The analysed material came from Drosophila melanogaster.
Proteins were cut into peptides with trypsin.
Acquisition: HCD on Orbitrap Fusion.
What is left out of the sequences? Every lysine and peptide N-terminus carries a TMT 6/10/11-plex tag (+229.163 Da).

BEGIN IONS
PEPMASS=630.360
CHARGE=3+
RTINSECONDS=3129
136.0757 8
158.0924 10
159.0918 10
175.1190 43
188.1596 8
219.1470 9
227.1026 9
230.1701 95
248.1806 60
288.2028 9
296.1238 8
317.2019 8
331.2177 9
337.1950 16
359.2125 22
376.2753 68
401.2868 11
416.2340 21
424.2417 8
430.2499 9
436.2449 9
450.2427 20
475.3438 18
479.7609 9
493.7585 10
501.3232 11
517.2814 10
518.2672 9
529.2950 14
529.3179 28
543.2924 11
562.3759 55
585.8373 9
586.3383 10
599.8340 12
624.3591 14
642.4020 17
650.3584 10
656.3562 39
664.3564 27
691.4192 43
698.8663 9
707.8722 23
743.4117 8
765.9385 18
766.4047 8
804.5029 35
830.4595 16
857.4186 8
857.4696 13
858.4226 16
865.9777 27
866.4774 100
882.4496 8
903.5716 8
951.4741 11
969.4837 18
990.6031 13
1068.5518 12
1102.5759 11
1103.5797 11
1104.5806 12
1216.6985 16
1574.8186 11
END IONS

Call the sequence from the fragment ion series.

A precursor at m/z 630.360 with charge 3+ means a neutral mass of 1888.058 Da.

Here is the y series, read from the C-terminus and starting from water plus a proton (19.018):
y1 376.2753: +357.2575 = K(+229.16)
y2 475.3438: +99.0685 = V
y3 562.3759: +87.0321 = S
y4 691.4192: +129.0433 = E
y5 804.5029: +113.0837 = L/I
y6 903.5716: +99.0687 = V
y7 990.6031: +87.0315 = S
y9 1216.6985: +226.0954 = a gap (could be E + P, in either order)
Spacing between the final y ion and MH+: 672.37 = an unassigned stretch

b-ion series, N-terminus onward, starting at 1.007 (a proton):
b1 359.2125: +358.2052 = E with the terminal +229.16
b2 430.2499: +71.0374 = A
b3 517.2814: +87.0315 = S

From b 517.2814, y 1216.6985 and the neutral mass: 156.09 = R

That gives EASR[226.0954 Da]SVLESVK; these steps do not settle the rest. L stands for leucine or isoleucine, which have the same mass.

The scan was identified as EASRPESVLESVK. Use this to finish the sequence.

226.0954 Da is PE, whose residues add up to 226.095.
Peptide mass: 1888.067 Da (calculated).

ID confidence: near certain, 99%
Explained peaks:
227.1026  internal PE
230.1701  cleaved tag
331.2177  a1
337.1950  b4²⁺
359.2125  b1
376.2753  y1
430.2499  b2
450.2427  b6²⁺
475.3438  y2
493.7585  b7²⁺
517.2814  b3
543.2924  b8²⁺
562.3759  y3
599.8340  b9²⁺
624.3591  p-H2O³⁺
656.3562  b4-NH3
664.3564  b10²⁺
691.4192  y4
698.8663  b11-H2O²⁺
707.8722  b11²⁺
765.9385  y12²⁺
804.5029  y5
882.4496  b6-NH3
903.5716  y6
969.4837  b7-NH3
990.6031  y7
1068.5518  b8-NH3
1216.6985  y9